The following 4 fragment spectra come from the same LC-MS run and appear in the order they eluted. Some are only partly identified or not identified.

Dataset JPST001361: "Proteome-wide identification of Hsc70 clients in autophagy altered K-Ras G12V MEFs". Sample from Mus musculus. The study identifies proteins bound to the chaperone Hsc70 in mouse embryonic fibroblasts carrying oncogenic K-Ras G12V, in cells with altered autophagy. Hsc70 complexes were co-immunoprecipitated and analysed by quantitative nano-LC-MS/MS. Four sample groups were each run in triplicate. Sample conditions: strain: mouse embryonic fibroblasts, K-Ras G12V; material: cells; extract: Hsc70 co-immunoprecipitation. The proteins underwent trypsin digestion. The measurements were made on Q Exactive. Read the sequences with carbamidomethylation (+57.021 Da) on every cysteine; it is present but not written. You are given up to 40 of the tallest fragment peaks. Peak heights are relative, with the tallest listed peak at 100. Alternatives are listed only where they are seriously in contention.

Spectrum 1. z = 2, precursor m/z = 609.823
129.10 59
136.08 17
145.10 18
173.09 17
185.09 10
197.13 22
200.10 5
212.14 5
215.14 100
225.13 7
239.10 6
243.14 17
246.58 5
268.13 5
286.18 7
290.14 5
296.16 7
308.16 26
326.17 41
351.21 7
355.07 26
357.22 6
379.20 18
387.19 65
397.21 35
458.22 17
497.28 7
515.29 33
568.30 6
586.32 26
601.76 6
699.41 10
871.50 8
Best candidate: unknown

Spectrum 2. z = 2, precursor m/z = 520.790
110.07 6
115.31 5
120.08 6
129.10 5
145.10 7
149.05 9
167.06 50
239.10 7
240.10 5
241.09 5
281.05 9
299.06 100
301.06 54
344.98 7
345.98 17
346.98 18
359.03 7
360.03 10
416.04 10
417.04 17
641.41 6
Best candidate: not identified

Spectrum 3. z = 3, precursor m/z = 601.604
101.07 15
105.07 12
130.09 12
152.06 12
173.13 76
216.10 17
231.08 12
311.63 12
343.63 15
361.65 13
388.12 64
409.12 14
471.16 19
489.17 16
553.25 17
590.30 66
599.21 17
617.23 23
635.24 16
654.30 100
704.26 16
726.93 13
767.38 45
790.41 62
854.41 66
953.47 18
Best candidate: EEM[Oxidation]TQSQVSITCM[Oxidation]VK
Certainty: fairly confident, 90%
Peak assignments: {"immonium Q": 101.07, "y1-NH3": 130.09, "QS internal": 216.10, "b3-H2O": 388.12, "TCM[Oxidation] internal": 409.12, "b4-H2O": 489.17, "y4": 553.25, "y5-CH4SO": 590.30, "b5-H2O": 617.23, "b5": 635.24, "y5": 654.30, "b6-H2O": 704.26, "y6": 767.38, "y7-CH4SO": 790.41, "y7": 854.41, "y8": 953.47}

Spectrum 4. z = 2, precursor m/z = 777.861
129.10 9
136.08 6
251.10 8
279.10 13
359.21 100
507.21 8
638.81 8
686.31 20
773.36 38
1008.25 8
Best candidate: YDLDFKSPDDPSR
Certainty: fairly confident, 90%
Peak assignments: {"immonium Y": 136.08, "a2": 251.10, "b2": 279.10, "y3": 359.21, "b4": 507.21, "y11²⁺": 638.81, "y6": 686.31, "y7": 773.36}